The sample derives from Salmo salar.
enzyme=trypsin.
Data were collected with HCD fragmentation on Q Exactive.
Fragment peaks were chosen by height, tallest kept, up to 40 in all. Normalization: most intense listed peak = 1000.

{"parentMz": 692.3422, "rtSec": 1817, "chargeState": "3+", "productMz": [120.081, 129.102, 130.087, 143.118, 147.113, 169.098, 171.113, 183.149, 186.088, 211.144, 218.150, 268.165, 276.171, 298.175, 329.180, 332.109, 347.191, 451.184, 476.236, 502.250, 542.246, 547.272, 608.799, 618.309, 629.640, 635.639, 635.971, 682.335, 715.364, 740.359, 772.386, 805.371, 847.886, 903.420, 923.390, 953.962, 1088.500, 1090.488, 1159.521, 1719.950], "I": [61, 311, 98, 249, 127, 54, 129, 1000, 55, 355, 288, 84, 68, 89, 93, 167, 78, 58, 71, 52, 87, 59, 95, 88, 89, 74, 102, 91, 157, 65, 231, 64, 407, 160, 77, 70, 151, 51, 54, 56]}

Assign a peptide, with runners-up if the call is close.
VAPLSEDFKGQMGPAAEEAK
Match confidence: 0.99

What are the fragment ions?
y1 (147.113) | y2 (218.150) | y3 (347.191) | y4 (476.236) | y5 (547.272) | y6 (618.309) | y7 (715.364) | y8 (772.386) | y9 (903.420) | y11 (1088.500) | y12++ (608.799) | y13++ (682.335) | y16++ (847.886) | y18+++ (635.639) | b2 (171.113) | b3 (268.165) | y1-H2O (129.102) | y1-NH3 (130.087) | y3-H2O (329.180) | a2 (143.118) | AP internal (169.098) | PL-CO internal (183.149) | GQ internal (186.088) | PL internal (211.144) | FK internal (276.171) | PLS internal (298.175) | SED internal (332.109) | PLSED internal (542.246) | F immonium (120.081) | y18+++ 13C (635.971)